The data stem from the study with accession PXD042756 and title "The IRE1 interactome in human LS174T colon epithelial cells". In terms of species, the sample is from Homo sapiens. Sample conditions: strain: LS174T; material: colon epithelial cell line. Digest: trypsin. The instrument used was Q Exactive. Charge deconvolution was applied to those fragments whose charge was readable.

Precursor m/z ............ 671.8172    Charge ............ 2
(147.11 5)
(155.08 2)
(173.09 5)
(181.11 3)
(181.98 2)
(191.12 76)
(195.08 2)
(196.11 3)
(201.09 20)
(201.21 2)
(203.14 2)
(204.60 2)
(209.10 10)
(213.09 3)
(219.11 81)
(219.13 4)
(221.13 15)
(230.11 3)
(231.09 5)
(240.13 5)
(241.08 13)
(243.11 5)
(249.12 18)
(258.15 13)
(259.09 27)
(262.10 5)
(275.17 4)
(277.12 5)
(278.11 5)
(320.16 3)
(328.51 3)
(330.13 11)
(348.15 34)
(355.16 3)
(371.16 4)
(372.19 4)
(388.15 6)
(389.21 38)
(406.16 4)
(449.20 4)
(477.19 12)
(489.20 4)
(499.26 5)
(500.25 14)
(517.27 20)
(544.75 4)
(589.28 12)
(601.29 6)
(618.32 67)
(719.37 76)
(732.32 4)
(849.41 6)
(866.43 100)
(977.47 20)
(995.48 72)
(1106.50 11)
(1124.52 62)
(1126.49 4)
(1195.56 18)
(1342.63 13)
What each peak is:
m/z 147.11: y1+
m/z 275.17: y2+
m/z 389.21: y3+
m/z 517.27: y4+
m/z 618.32: y5+
m/z 719.37: y6+
m/z 866.43: y7+
m/z 995.48: y8+
m/z 1124.52: y9+
m/z 1195.56: y10+
m/z 219.11: b2+
m/z 348.15: b3+
m/z 477.19: b4+
m/z 258.15: y2-NH3+
m/z 372.19: y3-NH3+
m/z 499.26: y4-H2O+
m/z 500.25: y4-NH3+
m/z 601.29: y5-NH3+
m/z 849.41: y7-NH3+
m/z 977.47: y8-H2O+
m/z 1106.50: y9-H2O+
m/z 589.28: y10-H2O++
m/z 191.12: a2+
m/z 320.16: a3+
m/z 449.20: a4+
m/z 1342.63: parent+
m/z 173.09: internal-AE-CO
m/z 201.09: internal-AE
m/z 221.13: internal-FT-CO
m/z 230.11: internal-TQ
m/z 231.09: internal-EE-CO
m/z 241.08: internal-EE-H2O
m/z 243.11: internal-QN
m/z 249.12: internal-FT
m/z 259.09: internal-EE
m/z 277.12: internal-EF
m/z 330.13: internal-AEE
m/z 371.16: internal-QNQ
m/z 388.15: internal-EEF-H2O
m/z 406.16: internal-EEF
Candidate: FAEEFTTQNQK [high, 99%]
PTMs: none | Calculated mass: 1341.6201 Da | Error: -0.2 ppm | Bonds covered: 10 of 10 | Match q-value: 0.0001 | Source protein: LIM domain and actin-binding protein 1 (LIMA1, Q9UHB6) | Organism: Homo sapiens | Order not fixed by the main ion series: none